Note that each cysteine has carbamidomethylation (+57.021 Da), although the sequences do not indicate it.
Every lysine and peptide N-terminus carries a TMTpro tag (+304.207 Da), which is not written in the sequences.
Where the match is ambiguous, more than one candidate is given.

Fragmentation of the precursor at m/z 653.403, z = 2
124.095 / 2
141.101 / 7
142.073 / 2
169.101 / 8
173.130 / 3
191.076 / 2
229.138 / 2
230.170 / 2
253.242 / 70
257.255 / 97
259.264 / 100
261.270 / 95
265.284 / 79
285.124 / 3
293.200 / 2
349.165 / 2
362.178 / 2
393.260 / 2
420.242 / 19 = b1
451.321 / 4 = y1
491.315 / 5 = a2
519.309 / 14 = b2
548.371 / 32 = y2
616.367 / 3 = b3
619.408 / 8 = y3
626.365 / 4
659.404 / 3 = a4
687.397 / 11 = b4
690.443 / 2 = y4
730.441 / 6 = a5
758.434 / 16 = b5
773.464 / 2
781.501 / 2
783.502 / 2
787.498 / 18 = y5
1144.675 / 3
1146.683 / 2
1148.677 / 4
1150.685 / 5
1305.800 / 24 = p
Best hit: DVPAAPK
P(correct): 99%
Matched intensity: 25%
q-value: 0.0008
Precursor neutral mass: 1304.791 Da

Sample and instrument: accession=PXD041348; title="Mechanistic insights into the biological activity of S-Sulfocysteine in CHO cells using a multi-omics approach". Sample species: Cricetulus griseus. Experimental condition: run type: fraction series; strain: CHO-K1 GS; material: cells; extract: tryptic peptides, high pH reversed-phase fraction; fraction: fraction 2. The protease used was trypsin. The instrument used was timsTOF Pro.